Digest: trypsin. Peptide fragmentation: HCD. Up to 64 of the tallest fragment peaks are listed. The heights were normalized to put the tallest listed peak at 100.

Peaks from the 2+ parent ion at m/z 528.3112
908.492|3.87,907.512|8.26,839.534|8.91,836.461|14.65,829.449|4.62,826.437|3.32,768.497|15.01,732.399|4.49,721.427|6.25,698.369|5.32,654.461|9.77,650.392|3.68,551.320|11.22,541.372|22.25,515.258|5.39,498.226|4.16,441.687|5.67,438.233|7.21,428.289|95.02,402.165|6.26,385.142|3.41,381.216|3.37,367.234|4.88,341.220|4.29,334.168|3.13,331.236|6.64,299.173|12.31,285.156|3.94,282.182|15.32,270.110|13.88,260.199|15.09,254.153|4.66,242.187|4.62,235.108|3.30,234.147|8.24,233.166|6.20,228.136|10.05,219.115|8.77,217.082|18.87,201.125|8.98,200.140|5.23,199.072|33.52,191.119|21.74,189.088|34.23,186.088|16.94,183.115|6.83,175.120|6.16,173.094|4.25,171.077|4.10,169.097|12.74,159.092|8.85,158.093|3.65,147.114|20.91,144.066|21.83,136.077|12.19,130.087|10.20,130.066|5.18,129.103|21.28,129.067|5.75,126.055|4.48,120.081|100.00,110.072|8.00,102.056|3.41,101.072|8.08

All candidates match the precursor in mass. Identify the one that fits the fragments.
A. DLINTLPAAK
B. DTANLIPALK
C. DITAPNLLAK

Option B, DTANLIPALK.

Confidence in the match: 99%
Peak labels: 147.114 [y1], 260.199 [y2], 331.236 [y3], 428.289 [y4], 541.372 [y5], 654.461 [y6], 768.497 [y7], 839.534 [y8], 217.082 [b2], 402.165 [b4], 515.258 [b5], 129.103 [y1-H2O], 130.087 [y1-NH3], 242.187 [y2-H2O], 199.072 [b2-H2O], 270.110 [b3-H2O], 385.142 [b4-NH3], 498.226 [b5-NH3], 189.088 [a2], 158.093 [int. AN-CO], 169.097 [int. PA], 173.094 [int. TA], 186.088 [int. AN], 200.140 [int. NL-CO], 228.136 [int. NL], 282.182 [int. IPA], 299.173 [int. ANL], 341.220 [int. NLI]